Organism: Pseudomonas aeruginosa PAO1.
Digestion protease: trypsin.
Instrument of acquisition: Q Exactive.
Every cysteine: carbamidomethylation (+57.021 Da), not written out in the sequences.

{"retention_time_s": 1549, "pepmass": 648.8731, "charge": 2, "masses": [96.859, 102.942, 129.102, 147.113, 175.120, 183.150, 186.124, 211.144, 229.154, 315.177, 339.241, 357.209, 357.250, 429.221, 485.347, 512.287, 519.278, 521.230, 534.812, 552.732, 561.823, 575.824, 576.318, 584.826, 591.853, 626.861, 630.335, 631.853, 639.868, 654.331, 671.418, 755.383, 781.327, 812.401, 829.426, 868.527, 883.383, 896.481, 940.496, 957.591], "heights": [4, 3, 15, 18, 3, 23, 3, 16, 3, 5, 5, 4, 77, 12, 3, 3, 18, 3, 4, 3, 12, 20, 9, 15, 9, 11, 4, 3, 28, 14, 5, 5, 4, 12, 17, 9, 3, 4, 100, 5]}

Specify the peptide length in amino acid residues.
12 residues in total.

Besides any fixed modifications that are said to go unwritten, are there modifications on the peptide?
Negative.

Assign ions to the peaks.
147.113 = y1 +K; 357.250 = y3 +PI; 485.347 = y4 +K; 868.527 = y8; 315.177 = b3 +TGR; 429.221 = b4 +N; 654.331 = b6 +PQ; 755.383 = b7 +T; 812.401 = b8 +G; 940.496 = b9 +K; 519.278 = b10^2+ +P; 575.824 = b11^2+ +I; 129.102 = y1-H2O; 339.241 = y3-H2O; 639.868 = precursor-H2O^2+; 183.150 = internal PI-CO; 186.124 = internal GK; 211.144 = internal PI

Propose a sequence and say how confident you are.
TGRNPQTGKPIK
P(correct): 99%

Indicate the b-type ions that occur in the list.
b3, b4, b6, b7, b8, b9, b10 and b11.

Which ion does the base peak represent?
The ion observed at m/z 940.496 is b9. It represents the first 9 residues (TGRNPQTGK), charge 1+.

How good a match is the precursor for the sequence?
Calculated m/z 648.8728 implies an error of +0.5 ppm.

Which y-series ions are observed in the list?
y1, y3, y4 and y8.